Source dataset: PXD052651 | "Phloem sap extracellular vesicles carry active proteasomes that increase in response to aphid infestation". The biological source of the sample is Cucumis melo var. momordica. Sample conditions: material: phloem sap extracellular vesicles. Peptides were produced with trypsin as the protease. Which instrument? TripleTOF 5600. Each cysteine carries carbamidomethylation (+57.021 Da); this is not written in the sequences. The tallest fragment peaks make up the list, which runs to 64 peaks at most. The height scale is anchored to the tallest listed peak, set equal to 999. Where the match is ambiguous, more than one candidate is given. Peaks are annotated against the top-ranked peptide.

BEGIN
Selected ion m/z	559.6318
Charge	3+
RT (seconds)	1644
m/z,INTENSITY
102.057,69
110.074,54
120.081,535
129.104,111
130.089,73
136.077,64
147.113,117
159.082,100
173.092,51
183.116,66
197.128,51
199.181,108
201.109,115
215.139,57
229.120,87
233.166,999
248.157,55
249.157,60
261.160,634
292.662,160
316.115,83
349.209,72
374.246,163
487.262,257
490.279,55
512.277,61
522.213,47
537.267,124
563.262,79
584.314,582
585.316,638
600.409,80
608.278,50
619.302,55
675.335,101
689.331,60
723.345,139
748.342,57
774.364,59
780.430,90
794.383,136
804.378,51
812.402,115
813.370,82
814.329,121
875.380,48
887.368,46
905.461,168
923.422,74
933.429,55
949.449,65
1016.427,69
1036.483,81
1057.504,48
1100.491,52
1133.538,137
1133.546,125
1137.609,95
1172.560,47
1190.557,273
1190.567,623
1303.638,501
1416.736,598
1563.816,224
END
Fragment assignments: 147.113 [y1]; 248.157 [y2]; 349.209 [y3]; 512.277 [y4]; 675.335 [y5]; 812.402 [y6]; 949.449 [y7]; 1036.483 [y8]; 1133.538 [y9]; 1190.557 [y10]; 1303.638 [y11]; 1416.736 [y12]; 1563.816 [y13]; 261.160 [b2]; 374.246 [b3]; 129.104 [y1-H2O]; 794.383 [y6-H2O]; 1172.560 [y10-H2O]; 233.166 [a2]; 120.081 [Imm-F]; 136.077 [Imm-Y]
Top hit: IFLLGPSHHYYTTK
Probability: 0.99
Molecular formula: C81H117N19O20 | Mass error: +0.8 ppm | Cleavages seen: 13 of 13 | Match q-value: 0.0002 | Protein match: Protein MEMO1 (E6C27_scaffold82G002290, A0A5A7VGQ4) | Location: 76-89 | Protein's organism: Cucumis melo | Observed mass: 1675.874 Da | Residues the ladder does not order: none